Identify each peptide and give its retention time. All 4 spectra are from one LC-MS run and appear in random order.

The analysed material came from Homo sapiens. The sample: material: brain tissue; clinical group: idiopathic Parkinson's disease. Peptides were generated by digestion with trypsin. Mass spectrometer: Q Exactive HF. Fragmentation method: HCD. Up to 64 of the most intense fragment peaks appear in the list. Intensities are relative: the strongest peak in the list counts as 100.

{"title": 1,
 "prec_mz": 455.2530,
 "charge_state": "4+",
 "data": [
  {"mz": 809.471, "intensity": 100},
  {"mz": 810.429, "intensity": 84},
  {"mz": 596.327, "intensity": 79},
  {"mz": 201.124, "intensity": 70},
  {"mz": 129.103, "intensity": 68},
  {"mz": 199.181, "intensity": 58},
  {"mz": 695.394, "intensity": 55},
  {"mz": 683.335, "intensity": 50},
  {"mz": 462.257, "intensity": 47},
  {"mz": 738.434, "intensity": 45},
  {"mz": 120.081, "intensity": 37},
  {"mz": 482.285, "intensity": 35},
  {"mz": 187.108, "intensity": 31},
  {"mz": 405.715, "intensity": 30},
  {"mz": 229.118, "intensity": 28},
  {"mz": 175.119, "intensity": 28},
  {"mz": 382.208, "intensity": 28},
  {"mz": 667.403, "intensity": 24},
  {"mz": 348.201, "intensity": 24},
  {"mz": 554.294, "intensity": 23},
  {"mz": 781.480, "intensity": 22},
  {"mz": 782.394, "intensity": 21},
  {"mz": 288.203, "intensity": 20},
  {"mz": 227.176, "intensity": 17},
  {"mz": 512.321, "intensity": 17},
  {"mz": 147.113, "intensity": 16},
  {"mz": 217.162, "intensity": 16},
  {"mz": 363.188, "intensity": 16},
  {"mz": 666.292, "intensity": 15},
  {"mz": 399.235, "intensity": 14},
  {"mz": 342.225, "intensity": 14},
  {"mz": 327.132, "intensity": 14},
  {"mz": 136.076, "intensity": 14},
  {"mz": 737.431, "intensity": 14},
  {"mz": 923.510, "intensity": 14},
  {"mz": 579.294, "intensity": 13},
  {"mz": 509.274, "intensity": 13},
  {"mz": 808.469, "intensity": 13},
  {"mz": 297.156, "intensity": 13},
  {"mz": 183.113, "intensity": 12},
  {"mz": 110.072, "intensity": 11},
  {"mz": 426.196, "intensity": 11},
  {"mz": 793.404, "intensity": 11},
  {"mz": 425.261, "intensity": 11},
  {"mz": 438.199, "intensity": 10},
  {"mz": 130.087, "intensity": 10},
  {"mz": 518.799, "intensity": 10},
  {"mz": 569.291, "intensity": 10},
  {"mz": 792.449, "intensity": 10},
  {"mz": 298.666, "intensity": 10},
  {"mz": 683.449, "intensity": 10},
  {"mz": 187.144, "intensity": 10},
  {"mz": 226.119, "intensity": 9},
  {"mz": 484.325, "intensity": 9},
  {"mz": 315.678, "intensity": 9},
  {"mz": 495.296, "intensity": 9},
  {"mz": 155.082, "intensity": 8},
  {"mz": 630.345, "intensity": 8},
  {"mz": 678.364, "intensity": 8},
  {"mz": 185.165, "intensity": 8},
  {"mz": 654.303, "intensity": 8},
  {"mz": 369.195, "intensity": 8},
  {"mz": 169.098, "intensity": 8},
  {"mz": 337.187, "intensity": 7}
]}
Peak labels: y1 +R (175.119); y2 +I (288.203); y3 +H (425.261); y4 +G (482.285); y5 +N (596.327); y5²⁺ (298.666); y6 +V (695.394); y6²⁺ (348.201); y7 +D (810.429); y7²⁺ (405.715); y8 +L (923.510); y8²⁺ (462.257); y9²⁺ +L (518.799); b2 +DI (229.118); b5 +KPD (569.291); b6 +N (683.335); y5-NH3 (579.294); y6-NH3 (678.364); a2 (201.124); int(LL-CO) (199.181); int(LL) (227.176); int(PDN) (327.132); int(PDNV) (426.196); H immonium (110.072)
Sequence: DIKPDNVLLDVNGHIR
Probability correct: 0.99
RT: 114.4 min

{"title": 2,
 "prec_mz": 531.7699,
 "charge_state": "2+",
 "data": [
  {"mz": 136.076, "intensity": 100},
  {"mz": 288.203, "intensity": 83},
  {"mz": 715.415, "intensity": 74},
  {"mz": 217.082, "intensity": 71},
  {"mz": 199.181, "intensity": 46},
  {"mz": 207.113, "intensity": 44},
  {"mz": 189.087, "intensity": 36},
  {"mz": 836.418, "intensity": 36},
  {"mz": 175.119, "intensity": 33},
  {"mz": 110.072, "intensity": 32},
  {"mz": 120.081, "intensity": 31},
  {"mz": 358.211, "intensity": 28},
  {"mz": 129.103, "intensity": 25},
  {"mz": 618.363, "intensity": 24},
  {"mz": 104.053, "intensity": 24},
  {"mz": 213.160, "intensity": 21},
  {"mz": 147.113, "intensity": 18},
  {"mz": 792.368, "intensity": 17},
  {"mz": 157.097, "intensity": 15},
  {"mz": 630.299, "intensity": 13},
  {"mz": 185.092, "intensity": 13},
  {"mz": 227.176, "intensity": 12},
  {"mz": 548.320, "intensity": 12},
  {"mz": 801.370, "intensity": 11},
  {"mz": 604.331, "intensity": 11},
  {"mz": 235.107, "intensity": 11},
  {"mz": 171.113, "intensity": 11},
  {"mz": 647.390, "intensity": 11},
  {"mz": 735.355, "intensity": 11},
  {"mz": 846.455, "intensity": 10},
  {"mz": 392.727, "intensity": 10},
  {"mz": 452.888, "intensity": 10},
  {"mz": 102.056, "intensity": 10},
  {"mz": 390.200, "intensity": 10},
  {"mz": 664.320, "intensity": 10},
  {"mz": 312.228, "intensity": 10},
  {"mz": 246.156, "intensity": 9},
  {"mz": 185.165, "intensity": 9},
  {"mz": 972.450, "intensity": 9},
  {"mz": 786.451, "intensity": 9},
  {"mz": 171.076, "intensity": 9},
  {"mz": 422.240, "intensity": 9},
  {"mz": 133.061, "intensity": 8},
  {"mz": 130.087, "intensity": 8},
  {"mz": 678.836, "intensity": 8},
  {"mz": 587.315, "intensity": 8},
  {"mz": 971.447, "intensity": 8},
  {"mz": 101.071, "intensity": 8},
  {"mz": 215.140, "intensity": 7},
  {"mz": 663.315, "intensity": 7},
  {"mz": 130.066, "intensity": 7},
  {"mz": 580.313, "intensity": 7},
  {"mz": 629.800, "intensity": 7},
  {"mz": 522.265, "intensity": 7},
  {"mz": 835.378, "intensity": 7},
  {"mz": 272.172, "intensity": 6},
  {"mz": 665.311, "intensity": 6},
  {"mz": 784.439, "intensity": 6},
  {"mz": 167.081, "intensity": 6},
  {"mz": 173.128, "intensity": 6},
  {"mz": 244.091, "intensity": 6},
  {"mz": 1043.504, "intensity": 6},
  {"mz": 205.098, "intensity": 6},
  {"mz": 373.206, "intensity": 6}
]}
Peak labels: y1 +K (147.113); y3 +QF (422.240); y5 +PV (618.363); y6 +P (715.415); y6²⁺ (358.211); y7 +M (846.455); b2 +SE (217.082); y1-H2O (129.103); y1-NH3 (130.087); a2 (189.087); Q immonium (101.071); E immonium (102.056); M immonium (104.053); F immonium (120.081)
Sequence: SEMPPVQFK
Probability correct: 0.99
RT: 83.3 min

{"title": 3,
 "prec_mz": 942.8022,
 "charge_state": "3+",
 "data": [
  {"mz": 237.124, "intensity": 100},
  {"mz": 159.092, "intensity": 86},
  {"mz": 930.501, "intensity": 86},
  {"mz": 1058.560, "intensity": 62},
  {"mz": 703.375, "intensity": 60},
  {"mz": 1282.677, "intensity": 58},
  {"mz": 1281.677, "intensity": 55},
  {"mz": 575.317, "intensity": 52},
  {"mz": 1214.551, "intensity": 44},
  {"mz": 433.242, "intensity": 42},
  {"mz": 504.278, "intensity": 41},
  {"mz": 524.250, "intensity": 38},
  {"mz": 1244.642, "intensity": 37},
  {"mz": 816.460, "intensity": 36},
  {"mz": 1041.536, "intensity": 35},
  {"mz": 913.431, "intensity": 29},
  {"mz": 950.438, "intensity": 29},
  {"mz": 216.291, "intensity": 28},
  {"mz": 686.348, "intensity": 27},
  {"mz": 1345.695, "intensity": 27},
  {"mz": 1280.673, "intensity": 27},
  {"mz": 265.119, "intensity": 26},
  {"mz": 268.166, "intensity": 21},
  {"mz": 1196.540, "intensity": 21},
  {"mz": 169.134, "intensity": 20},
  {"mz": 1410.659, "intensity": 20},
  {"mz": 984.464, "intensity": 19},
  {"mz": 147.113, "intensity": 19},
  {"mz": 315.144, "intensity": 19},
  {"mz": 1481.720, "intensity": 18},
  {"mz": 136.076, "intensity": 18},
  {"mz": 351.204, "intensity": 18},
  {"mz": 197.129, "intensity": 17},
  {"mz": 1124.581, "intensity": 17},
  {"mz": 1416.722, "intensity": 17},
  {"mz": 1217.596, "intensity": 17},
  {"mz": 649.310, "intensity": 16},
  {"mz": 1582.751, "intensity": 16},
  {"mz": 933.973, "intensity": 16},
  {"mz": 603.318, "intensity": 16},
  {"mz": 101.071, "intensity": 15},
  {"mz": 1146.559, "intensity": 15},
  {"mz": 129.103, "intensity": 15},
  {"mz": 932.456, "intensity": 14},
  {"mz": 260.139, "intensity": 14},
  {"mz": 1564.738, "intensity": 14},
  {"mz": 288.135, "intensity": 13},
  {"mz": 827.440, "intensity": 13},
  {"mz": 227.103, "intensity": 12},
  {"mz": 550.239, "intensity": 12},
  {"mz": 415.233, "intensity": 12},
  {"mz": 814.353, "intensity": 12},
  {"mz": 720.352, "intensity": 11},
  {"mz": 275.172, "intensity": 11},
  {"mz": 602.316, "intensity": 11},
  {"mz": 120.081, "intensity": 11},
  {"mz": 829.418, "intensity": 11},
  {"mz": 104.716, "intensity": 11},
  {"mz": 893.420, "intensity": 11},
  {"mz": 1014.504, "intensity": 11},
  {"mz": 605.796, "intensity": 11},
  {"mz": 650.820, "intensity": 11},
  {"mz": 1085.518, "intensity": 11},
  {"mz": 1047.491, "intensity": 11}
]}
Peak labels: y1 +K (147.113); y2 +Q (275.172); y4 +GT (433.242); y5 +A (504.278); y6 +A (575.317); y7 +Q (703.375); y8 +I (816.460); y9 +N (930.501); y10 +Q (1058.560); y11 +W (1244.642); y12 +T (1345.695); y13 +A (1416.722); b2 +TY (265.119); b6 (814.353); b7 +V (913.431); b8 +A (984.464); b9 +T (1085.518); b10 +E (1214.551); b12 +PV (1410.659); b13 +A (1481.720); b14 +T (1582.751); y1-H2O (129.103); y4-H2O (415.233); y7-NH3 (686.348); y10-NH3 (1041.536); b10-H2O (1196.540); b14-H2O (1564.738); a2 (237.124); int(PV-CO) (169.134); int(PV) (197.129); int(PE) (227.103); int(TW-CO) (260.139); int(PVA) (268.166); int(TW) (288.135); int(WQ) (315.144); int(PEWH) (550.239); int(PEWHV) (649.310); int(PEWHVA) (720.352); Q immonium (101.071); Y immonium (136.076); W immonium (159.092)
Sequence: TYPEWHVATEPVATWQNIQAAGTQK
Probability correct: 0.99
RT: 137.9 min

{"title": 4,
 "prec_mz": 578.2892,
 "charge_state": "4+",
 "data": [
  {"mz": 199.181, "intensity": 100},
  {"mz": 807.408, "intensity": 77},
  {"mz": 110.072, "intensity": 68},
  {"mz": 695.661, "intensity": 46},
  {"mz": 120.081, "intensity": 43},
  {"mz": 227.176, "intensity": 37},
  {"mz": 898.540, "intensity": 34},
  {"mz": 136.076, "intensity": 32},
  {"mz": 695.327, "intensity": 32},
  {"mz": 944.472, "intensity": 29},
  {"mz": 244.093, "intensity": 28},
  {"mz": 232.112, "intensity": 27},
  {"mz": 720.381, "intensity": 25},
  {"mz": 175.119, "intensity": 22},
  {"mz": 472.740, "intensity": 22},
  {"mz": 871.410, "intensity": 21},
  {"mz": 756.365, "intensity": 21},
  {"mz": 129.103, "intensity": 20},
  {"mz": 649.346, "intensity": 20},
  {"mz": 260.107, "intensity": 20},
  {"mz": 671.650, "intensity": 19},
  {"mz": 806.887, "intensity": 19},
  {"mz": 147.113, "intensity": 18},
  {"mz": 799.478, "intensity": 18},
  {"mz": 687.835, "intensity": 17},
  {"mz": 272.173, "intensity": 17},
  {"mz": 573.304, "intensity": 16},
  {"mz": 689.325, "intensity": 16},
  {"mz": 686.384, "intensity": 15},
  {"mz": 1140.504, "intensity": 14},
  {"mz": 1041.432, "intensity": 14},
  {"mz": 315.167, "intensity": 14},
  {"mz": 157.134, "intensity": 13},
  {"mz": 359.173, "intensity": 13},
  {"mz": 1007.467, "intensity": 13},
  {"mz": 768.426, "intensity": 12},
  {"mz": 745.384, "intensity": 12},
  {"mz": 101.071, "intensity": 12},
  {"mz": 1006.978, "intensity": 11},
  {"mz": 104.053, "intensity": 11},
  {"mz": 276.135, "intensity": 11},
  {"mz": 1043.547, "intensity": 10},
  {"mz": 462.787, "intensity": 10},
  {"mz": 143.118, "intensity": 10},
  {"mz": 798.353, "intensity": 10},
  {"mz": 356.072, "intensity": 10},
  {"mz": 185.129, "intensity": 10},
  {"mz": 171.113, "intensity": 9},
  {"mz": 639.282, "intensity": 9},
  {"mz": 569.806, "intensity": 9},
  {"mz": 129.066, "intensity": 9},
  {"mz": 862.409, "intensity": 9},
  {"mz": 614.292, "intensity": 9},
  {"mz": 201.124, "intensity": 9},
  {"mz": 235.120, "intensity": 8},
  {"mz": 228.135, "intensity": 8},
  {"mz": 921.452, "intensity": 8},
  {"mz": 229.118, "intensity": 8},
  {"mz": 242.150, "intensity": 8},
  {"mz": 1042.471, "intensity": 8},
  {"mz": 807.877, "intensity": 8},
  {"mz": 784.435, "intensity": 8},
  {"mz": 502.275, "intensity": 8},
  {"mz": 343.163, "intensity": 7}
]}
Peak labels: y1 +R (175.119); y4 +QAQ (502.275); y5 +F (649.346); y6 +A (720.381); y7 +S (807.408); y8 +H (944.472); y8²⁺ (472.740); y9 +V (1043.547); y12²⁺ +AEM (687.835); y13²⁺ +H (756.365); y14²⁺ +T (806.887); y15²⁺ +E (871.410); y16³⁺ +V (614.292); y18³⁺ +GD (671.650); y19³⁺ +A (695.327); b2 +IL (227.176); y15-H2O²⁺ (862.409); a2 (199.181); int(AG) (129.066); int(LA-CO) (157.134); int(LA) (185.129); int(VE-CO) (201.124); int(VE) (229.118); int(LAG) (242.150); int(AGD) (244.093); int(FQ) (276.135); int(AGDV) (343.163); Q immonium (101.071); M immonium (104.053); H immonium (110.072); F immonium (120.081); y19³⁺ iso1 (695.661)
Sequence: ILAGDVETHAEMVHSAFQAQR
Probability correct: 0.99
RT: 104.4 min